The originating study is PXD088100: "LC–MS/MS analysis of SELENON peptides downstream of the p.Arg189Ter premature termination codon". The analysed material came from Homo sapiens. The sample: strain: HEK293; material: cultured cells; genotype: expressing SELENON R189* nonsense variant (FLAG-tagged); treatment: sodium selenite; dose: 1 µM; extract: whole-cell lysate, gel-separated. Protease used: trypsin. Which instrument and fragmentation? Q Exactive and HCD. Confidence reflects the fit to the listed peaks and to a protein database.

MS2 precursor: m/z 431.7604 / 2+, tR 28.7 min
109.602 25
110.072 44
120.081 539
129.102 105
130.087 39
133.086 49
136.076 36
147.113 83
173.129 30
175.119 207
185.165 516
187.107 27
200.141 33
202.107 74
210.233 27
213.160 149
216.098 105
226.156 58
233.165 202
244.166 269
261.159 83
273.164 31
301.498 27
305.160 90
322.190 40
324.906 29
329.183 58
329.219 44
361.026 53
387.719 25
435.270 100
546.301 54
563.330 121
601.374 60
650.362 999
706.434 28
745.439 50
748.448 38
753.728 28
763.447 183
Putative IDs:
1. VLSQIFR, 99%
Mods: none; Elemental formula: C40H67N11O10; Calculated mass: 861.5072 Da; Explained intensity: 73%; Backbone bonds with an ion: 6 of 6; Protein: ATPase family gene 2 protein homolog B (AFG2B, Q9BVQ7); Species: Homo sapiens; Measured neutral mass: 861.506 Da; Order not fixed by the main ion series: none
What each peak is:
175.12 → y1+ +R
322.19 → y2+ +F
435.27 → y3+ +I
563.33 → y4+ +Q
650.36 → y5+ +S
763.45 → y6+ +L
213.16 → b2+ +VL
305.16 → y2-NH3+
546.30 → y4-NH3+
745.44 → y6-H2O+
185.17 → a2+
216.10 → internal-SQ
233.17 → internal-IF-CO
261.16 → internal-IF
329.18 → internal-LSQ
120.08 → imm F